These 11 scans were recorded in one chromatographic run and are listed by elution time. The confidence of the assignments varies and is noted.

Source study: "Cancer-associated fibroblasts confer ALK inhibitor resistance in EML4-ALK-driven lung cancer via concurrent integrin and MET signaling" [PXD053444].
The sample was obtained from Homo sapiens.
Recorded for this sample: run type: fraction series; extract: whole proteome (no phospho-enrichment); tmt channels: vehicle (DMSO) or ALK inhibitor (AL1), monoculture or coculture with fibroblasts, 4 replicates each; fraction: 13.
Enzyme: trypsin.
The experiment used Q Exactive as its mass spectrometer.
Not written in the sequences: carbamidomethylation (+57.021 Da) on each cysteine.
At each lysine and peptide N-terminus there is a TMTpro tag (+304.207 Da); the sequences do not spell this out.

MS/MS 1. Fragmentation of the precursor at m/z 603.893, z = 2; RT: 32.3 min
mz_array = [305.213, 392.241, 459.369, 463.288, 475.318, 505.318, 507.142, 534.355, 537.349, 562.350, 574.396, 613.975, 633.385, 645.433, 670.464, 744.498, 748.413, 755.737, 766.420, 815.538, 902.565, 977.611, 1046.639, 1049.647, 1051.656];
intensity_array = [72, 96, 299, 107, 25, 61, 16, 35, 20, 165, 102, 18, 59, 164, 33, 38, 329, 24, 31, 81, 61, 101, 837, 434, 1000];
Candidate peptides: none found

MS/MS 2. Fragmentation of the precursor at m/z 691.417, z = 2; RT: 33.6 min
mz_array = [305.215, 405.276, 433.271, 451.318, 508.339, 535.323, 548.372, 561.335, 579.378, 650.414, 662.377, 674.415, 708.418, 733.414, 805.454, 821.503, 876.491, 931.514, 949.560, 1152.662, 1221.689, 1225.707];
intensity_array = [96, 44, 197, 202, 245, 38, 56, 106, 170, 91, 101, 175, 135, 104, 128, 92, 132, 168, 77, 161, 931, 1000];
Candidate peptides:
1. QQIAEGK, 85%
Peak labels:
451.318	y1
508.339	y2
708.418	y4
821.503	y5
949.560	y6
433.271	b1
561.335	b2
674.415	b3
931.514	b6
405.276	a1
305.215	whole tag

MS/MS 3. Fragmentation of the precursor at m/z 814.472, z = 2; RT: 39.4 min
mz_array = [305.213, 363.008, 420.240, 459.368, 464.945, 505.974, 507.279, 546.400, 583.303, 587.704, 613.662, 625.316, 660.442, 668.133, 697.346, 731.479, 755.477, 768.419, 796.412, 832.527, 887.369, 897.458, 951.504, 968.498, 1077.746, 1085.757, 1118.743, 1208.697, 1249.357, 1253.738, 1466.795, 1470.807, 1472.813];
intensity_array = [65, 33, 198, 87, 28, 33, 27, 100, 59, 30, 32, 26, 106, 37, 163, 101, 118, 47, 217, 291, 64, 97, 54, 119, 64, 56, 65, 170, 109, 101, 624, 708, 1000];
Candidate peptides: unknown

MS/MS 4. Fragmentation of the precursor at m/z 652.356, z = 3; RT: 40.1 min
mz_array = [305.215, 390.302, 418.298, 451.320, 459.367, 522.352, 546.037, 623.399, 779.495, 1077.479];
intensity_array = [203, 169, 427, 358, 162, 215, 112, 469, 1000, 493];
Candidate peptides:
1. LPCRDDDGVTAK, 90%
Peak labels:
451.320	y1
522.352	y2
623.399	y3
779.495	y5
418.298	b1
390.302	a1
305.215	whole tag

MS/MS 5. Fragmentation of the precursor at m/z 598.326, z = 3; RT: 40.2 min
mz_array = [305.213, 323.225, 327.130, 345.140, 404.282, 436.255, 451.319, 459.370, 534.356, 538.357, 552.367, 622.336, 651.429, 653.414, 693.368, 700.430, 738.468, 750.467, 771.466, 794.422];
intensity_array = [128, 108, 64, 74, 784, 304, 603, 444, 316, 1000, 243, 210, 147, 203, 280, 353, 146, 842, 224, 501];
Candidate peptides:
1. TTDATCTSLSK, 98%
Peak labels:
451.319	y1
538.357	y2
651.429	y3
738.468	y4
622.336	b3
693.368	b4
794.422	b5
305.213	whole tag

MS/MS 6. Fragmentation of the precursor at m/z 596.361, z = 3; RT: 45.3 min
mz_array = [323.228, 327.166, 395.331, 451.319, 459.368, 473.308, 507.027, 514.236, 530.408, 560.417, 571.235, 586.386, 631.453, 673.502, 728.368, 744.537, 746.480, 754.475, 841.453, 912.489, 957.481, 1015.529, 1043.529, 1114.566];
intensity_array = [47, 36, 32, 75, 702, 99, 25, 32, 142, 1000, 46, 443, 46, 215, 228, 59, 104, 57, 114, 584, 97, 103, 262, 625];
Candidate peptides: unassigned

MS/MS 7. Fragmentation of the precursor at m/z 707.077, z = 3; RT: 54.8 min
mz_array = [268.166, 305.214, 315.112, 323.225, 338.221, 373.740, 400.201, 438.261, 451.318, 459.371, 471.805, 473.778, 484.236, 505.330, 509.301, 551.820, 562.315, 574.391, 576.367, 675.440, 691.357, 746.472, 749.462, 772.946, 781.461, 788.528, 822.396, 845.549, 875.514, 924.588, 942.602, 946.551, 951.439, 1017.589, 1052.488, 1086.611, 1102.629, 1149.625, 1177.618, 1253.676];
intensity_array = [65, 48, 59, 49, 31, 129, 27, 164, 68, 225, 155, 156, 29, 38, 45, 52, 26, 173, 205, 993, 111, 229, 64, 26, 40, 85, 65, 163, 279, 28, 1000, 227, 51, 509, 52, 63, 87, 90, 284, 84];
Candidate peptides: no confident match

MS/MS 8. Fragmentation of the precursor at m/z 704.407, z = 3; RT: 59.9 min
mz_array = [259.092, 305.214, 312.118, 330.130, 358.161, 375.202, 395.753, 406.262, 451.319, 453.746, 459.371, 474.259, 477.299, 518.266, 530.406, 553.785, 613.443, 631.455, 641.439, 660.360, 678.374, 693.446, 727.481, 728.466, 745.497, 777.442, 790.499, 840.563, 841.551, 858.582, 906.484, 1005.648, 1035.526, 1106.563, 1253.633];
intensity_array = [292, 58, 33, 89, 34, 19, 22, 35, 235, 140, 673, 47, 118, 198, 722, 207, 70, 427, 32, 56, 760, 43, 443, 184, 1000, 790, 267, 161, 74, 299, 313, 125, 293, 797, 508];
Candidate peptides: unknown

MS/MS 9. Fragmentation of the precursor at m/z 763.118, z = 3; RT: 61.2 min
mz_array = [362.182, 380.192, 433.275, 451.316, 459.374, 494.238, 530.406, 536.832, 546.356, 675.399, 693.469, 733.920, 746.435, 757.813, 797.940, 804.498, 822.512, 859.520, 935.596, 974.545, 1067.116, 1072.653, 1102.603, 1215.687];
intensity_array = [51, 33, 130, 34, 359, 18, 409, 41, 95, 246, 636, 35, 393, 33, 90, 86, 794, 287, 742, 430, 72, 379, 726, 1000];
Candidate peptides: no confident match

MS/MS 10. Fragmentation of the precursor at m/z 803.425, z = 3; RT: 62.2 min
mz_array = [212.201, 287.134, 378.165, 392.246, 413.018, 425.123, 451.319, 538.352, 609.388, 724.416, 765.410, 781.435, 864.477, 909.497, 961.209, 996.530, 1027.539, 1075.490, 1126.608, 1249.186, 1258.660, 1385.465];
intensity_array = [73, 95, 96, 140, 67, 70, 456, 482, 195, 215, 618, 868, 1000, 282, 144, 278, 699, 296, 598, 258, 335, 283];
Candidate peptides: none found

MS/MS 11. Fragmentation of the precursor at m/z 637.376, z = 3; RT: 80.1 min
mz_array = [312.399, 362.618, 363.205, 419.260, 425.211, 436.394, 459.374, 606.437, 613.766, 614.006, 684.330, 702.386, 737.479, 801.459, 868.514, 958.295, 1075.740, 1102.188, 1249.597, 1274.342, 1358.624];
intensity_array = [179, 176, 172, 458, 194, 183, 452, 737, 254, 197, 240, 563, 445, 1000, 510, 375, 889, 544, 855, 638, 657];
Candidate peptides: no peptide assigned